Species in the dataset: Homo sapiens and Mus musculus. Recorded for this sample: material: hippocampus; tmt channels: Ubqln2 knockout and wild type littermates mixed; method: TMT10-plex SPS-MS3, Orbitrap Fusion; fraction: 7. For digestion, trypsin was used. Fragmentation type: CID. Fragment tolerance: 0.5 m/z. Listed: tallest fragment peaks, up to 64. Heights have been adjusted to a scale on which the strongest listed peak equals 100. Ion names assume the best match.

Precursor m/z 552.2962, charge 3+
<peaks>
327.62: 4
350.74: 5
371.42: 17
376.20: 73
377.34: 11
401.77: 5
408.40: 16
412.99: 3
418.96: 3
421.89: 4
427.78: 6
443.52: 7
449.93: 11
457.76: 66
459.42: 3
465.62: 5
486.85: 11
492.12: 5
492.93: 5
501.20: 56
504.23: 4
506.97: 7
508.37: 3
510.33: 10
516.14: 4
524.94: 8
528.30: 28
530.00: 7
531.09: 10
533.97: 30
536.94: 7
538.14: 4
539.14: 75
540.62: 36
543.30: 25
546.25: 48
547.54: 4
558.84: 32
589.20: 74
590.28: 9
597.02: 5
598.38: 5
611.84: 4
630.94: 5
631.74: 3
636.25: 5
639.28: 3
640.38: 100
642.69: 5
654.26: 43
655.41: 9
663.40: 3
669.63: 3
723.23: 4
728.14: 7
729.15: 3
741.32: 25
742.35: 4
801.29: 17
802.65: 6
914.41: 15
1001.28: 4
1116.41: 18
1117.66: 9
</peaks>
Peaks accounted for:
* 376.20 = y1 +K(tmt)
* 539.14 = y2 +Y
* 654.26 = y3 +D
* 327.62 = y3^2
* 741.32 = y4 +S
* 371.42 = y4^2
* 427.78 = y5^2 +L
* 533.97 = y7^2 +PD
* 589.20 = b3 +(tmt)-DMI
* 801.29 = b5 +PD
* 914.41 = b6 +L
* 457.76 = b6^2
* 501.20 = b7^2 +S
* 1116.41 = b8 +D
* 558.84 = b8^2
* 640.38 = b9^2 +Y
* 636.25 = y3-18
* 546.25 = precursor-18^3
* 377.34 = y1 13C
* 655.41 = y3 13C
* 742.35 = y4 13C
Best candidate: (tmt)-DMIPDLSDYK(tmt), 0.99
Modified residues: a TMT 6/10/11-plex tag on the N-terminus and a TMT 6/10/11-plex tag on K10
Elemental formula: C68[13C]8H121N13[15N]2O23S
Calculated mass: 1653.8690 Da
Mass error: -1.3 ppm
Bonds covered: 6 of 9
Neutral mass: 1653.867 Da
Stretches of unproven order: D1-I3, P4-D5